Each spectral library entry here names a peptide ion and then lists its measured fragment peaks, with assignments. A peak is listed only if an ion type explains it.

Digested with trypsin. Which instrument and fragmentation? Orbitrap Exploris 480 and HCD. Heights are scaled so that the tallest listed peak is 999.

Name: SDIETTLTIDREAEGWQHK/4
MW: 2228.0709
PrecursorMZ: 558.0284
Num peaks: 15
102.056 228 E immonium
110.072 376 H immonium
129.103 450 y1-H2O
130.087 141 y1-NH3
147.114 234 y1
175.074 182 a2
203.069 290 b2
284.174 240 y2
628.305 295 y10^2
684.844 299 y11^2
726.866 113 y12-NH3^2
735.366 999 y12^2
791.916 367 y13^2
842.438 293 y14^2
892.965 178 y15^2
Certainty: 0.99

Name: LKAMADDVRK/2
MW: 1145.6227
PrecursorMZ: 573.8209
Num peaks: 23
129.103 950 y1-H2O
225.161 25 b2-NH3
242.188 194 b2
295.215 31 b3-H2O
303.215 15 y2
313.226 84 b3
402.285 215 y3
417.711 13 y7^2
444.268 16 b4
453.232 97 y8^2
500.768 18 b9^2
508.769 23 y9-NH3^2
517.280 295 y9^2
564.823 71 precursor-H2O^2
630.327 11 b6
632.348 60 y5
703.377 221 y6
745.353 57 b7
834.419 289 y7
887.452 16 y8-H2O
888.442 32 y8-NH3
905.457 999 y8
1033.546 20 y9
Certainty: 0.99